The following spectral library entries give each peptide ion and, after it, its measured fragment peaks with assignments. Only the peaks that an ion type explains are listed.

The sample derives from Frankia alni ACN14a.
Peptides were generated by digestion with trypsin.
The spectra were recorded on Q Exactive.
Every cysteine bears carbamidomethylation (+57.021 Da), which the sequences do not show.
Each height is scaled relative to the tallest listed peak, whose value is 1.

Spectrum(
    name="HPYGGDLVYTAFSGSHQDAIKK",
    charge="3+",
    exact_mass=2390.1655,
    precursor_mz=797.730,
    ms2=[(235.119,1.000,"b2"),(839.400,0.536,"b8"),(1070.554,0.432,"y10"),(380.171,0.373,"b3-H2O"),(821.392,0.315,"b8-H2O"),(1217.628,0.305,"y11"),(791.726,0.287,"precursor-H2O^3"),(1288.658,0.282,"y12"),(740.336,0.275,"b7"),(275.208,0.257,"y2"),(983.530,0.252,"y9"),(993.948,0.242,"b19-NH3^2"),(1552.752,0.237,"y14"),(1389.714,0.217,"y13"),(543.254,0.183,"b10-H2O^2"),(1002.457,0.171,"b9"),(993.441,0.171,"b19-H2O^2"),(459.331,0.136,"y4"),(997.514,0.135,"y19^2"),(1156.547,0.129,"b11-H2O"),(535.785,0.123,"y10^2"),(776.899,0.117,"y14^2"),(1085.512,0.112,"b10-H2O"),(722.335,0.107,"b7-H2O"),(609.319,0.107,"y11^2")]
)
Match probability: 0.99

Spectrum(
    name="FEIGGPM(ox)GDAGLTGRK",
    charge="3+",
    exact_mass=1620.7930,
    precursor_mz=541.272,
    ms2=[(120.081,1.000,"imm F"),(249.124,0.796,"a2"),(277.118,0.694,"b2"),(616.806,0.471,"y13^2"),(584.807,0.317,"y13-CH4SO^2"),(559.785,0.293,"y11^2"),(702.427,0.286,"y7"),(673.349,0.265,"y14^2"),(874.476,0.238,"y9"),(641.350,0.221,"y14-CH4SO^2"),(631.389,0.216,"y6"),(588.295,0.197,"y12^2"),(527.786,0.169,"y11-CH4SO^2"),(556.295,0.155,"y12-CH4SO^2"),(461.283,0.154,"y4"),(129.102,0.131,"y1-H2O"),(817.457,0.078,"y8"),(197.128,0.077,"int LT-H2O"),(212.103,0.073,"int GGP"),(360.237,0.069,"y3"),(417.145,0.064,"int PM(ox)GD"),(147.113,0.060,"y1"),(359.139,0.052,"int GGPM(ox)"),(957.512,0.050,"y10-CH4SO"),(215.138,0.049,"int LT"),(155.082,0.047,"int GP"),(351.715,0.046,"y7^2"),(171.113,0.046,"int IG"),(127.087,0.046,"int GP-CO"),(245.095,0.044,"int PM(ox)"),(550.779,0.044,"y11-H2O^2")]
)
Match probability: 0.99

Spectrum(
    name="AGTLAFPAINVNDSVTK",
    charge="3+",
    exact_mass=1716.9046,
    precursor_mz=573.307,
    ms2=[(876.444,1.000,"y8"),(663.331,0.952,"y6"),(543.293,0.768,"b6-H2O"),(169.097,0.597,"int PA"),(120.081,0.579,"imm F"),(762.400,0.495,"y7"),(711.384,0.485,"b8-H2O"),(396.224,0.458,"b5-H2O"),(187.144,0.421,"int TL-CO"),(248.160,0.410,"y2"),(129.102,0.362,"y1-H2O"),(434.261,0.319,"y4"),(147.113,0.309,"y1"),(989.529,0.303,"y9"),(141.102,0.302,"int PA-CO"),(579.315,0.295,"y11^2"),(230.113,0.283,"b3"),(215.139,0.275,"int TL"),(186.124,0.261,"int NV-CO"),(185.129,0.255,"int LA"),(212.103,0.247,"b3-H2O"),(859.419,0.244,"y8-NH3"),(549.290,0.211,"y5"),(157.134,0.208,"int LA-CO"),(282.181,0.204,"int PAI"),(197.129,0.196,"int TL-H2O"),(561.303,0.174,"b6"),(214.119,0.174,"int NV"),(1060.563,0.172,"y10"),(325.189,0.159,"b4-H2O"),(201.124,0.149,"int VT"),(130.087,0.147,"y1-NH3"),(1157.627,0.145,"y11"),(245.128,0.145,"int FP"),(316.166,0.142,"int AFP"),(343.199,0.137,"b4"),(640.346,0.131,"b7-H2O"),(729.391,0.130,"b8"),(228.135,0.128,"int IN"),(972.502,0.122,"y9-NH3"),(414.238,0.122,"b5")]
)
Match probability: 0.99